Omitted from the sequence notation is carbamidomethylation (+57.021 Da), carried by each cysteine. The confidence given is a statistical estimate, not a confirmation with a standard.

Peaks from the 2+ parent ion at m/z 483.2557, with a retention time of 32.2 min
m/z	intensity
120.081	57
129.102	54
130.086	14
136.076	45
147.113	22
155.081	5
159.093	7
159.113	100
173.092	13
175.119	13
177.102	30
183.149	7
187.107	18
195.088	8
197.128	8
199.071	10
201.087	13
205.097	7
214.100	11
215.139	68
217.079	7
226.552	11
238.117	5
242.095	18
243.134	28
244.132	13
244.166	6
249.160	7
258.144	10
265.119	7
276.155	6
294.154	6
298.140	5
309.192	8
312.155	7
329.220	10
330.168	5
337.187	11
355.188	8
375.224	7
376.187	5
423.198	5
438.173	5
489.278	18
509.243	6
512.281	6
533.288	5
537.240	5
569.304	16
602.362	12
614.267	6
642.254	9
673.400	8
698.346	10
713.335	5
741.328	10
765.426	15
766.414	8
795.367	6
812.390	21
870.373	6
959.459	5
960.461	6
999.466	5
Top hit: AEYIISNR
Match confidence: 90%
Modifications: none | Chemical formula: C42H68N12O14 | Mass error: -1.0 ppm | Explained intensity: 14% | Cleavages seen: 4 of 7 | From protein: 8-oxoguanine DNA glycosylase/AP lyase (ogg, H9UC76) | Precursor neutral mass: 964.497 Da | Residues the ladder does not order: A1-E2, I5-N7
Peak identities:
m/z 136.076: imm Y
m/z 173.092: a2
m/z 175.119: y1
m/z 201.087: b2
m/z 489.278: y4
m/z 602.362: y5
m/z 765.426: y6
Probable co-eluting peptide: LESVGFNEGHVEK, 3+, precursor 482.24. Ions: y1 147.113, b2 243.134, y2 276.155, b3 330.168, y3 375.224, y4 512.281, y5 569.304, y6 698.346, y7 812.390, y8 959.459

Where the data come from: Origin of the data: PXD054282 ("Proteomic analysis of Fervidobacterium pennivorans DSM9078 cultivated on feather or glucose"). Sample organism: Fervidobacterium pennivorans DSM 9078. Sample details: strain: DSM 9078; genome: CP003260. The proteins underwent trypsin digestion. Acquisition instrument: Orbitrap Exploris 480.